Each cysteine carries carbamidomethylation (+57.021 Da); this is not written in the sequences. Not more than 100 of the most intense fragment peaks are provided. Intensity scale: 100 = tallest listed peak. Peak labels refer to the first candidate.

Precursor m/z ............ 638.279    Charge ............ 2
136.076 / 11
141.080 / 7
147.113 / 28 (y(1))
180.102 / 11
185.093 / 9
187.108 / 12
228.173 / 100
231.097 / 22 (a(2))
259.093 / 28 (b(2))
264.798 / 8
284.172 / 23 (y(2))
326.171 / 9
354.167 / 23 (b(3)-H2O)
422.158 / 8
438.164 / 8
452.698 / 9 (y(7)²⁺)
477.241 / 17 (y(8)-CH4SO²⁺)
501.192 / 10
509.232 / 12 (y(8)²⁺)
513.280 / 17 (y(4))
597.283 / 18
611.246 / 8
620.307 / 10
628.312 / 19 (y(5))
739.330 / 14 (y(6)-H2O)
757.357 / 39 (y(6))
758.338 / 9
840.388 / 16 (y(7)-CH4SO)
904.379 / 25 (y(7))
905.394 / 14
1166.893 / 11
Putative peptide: EELM(+15.99)EDTQHK (confidence 0.99)
Formula: C51H82N14O22S; Matched intensity: 53%; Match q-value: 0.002; Taxon: Homo sapiens; Measured neutral mass: 1274.543 Da; Specificity: one end was not made by the enzyme

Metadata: Sample from Homo sapiens. Enzyme: trypsin. Fragmentation mode: HCD.